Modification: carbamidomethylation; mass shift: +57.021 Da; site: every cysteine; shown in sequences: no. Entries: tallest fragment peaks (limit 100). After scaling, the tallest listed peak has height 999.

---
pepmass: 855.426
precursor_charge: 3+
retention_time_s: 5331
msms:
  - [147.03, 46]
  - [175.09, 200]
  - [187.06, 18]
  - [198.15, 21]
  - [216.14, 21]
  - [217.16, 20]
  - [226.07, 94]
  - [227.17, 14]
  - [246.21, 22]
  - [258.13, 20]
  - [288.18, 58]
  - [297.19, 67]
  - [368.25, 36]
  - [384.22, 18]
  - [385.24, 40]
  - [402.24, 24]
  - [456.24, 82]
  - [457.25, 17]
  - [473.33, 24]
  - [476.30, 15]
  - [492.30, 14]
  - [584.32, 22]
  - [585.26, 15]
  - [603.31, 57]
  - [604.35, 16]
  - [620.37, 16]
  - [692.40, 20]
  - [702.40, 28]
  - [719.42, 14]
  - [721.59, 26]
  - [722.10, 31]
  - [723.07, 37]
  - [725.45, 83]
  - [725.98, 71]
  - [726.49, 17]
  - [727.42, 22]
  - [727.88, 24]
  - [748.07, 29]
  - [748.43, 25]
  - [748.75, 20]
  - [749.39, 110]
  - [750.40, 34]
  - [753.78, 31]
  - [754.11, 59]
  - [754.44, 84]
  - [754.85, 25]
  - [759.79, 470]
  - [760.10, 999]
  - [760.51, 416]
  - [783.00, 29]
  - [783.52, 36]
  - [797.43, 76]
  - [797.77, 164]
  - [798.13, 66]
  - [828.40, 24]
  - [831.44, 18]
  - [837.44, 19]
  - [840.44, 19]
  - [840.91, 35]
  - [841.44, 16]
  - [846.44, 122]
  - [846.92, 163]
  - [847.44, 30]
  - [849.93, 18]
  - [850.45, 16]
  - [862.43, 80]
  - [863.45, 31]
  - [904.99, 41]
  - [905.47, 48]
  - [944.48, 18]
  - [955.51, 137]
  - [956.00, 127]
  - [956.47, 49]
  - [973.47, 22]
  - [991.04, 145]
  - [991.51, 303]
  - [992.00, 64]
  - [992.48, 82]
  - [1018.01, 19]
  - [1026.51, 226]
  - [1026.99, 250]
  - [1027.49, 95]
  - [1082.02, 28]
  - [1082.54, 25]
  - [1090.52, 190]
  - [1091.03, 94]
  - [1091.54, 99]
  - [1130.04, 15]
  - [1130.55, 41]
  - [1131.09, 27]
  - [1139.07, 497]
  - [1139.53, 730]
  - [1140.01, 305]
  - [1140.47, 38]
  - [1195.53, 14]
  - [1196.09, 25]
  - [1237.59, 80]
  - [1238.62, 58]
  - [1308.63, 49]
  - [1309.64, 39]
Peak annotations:
246.21	y2
473.33	y4
754.44	y7
725.45	y13^2
783.00	y14^2
904.99	y16^2
955.51	y17^2
991.04	y18^2
1026.99	y19^2
1090.52	y20^2
1139.53	y21^2
760.10	y21^3
288.18	b2
385.24	b3
584.32	b5
456.24	y4-NH3
147.03	a1
175.09	y1 or b1
797.77	y22^3 or b22^3
457.25	y4-NH3+i
Sequence: [Carbamyl]-MLPQAATEDDIRGQLQSHGVQAR
Chance of being right: 0.80
Close rivals: anything else (0.20)
Measured neutral mass: 2563.256 Da

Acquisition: Organism(s): Homo sapiens. enzyme=trypsin. Instrument: Orbitrap Fusion Lumos, HCD. Low-resolution MS/MS; allow 0.5 m/z on fragment masses.